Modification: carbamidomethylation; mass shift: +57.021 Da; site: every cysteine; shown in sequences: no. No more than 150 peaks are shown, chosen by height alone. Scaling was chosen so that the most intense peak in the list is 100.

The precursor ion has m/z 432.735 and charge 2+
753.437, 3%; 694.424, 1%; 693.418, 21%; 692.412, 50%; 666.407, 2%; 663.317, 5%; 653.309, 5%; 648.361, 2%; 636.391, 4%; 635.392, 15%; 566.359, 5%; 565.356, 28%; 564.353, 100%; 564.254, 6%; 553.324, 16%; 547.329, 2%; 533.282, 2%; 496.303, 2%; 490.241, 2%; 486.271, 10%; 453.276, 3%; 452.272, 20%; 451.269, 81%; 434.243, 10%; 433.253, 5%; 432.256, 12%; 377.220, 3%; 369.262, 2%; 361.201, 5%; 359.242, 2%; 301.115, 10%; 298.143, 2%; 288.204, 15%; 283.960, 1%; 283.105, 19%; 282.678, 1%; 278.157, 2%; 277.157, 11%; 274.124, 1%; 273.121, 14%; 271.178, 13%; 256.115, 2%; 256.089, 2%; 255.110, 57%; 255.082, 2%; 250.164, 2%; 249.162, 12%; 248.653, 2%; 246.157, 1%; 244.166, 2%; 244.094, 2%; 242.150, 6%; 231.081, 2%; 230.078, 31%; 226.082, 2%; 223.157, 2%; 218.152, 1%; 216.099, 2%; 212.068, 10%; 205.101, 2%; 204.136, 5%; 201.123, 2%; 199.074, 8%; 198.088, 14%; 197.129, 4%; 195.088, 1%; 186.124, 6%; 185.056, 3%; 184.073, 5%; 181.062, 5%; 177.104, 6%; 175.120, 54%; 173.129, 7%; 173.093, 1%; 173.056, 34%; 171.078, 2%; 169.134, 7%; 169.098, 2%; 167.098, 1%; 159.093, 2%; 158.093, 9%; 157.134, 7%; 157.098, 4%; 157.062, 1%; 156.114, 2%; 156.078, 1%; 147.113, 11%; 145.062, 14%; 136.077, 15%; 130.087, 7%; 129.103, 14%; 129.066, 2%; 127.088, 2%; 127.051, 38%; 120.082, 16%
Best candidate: GDGAIYLR, high, 99%
Chemical formula: C38H61N11O12; Observed mass: 863.455 Da; Order not shown by the fragments: G1-D2
Assigned peaks: y4 564.353; y3 451.269; y1 175.120; y6 692.412; b2 173.056; b3 230.078; y4 isotope 565.356; y6 isotope 693.418; y3 isotope 452.272; b4-H2O 283.105; y2 288.204; immonium Y 136.077; y5 635.392; a2 145.062; a4 273.121; y2-NH3 271.178; internal IY-CO 249.162; internal IY 277.157; b4 301.115; b3-H2O 212.068; y1-NH3 158.093; internal GAI 242.150; y4 2nd isotope 566.359; y5 isotope 636.391; y3 2nd isotope 453.276; y4-NH3 547.329; internal DGA 244.094; internal GA 129.066; internal IY-CO isotope 250.164; b3 isotope 231.081; y4++ 282.678; a4 isotope 274.124; y6 2nd isotope 694.424

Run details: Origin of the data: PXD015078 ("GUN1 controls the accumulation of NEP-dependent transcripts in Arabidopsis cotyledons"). Material from Arabidopsis thaliana was analysed. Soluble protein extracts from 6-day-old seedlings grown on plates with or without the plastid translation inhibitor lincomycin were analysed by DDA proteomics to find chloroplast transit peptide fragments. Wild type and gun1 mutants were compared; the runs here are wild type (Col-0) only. The sample: strain: Col-0; genotype: wild type; material: seedlings (cotyledons); treatment: lincomycin; time: 6 days after sowing; extract: soluble protein fraction. For digestion, trypsin was used. What were the spectra measured on? Q Exactive.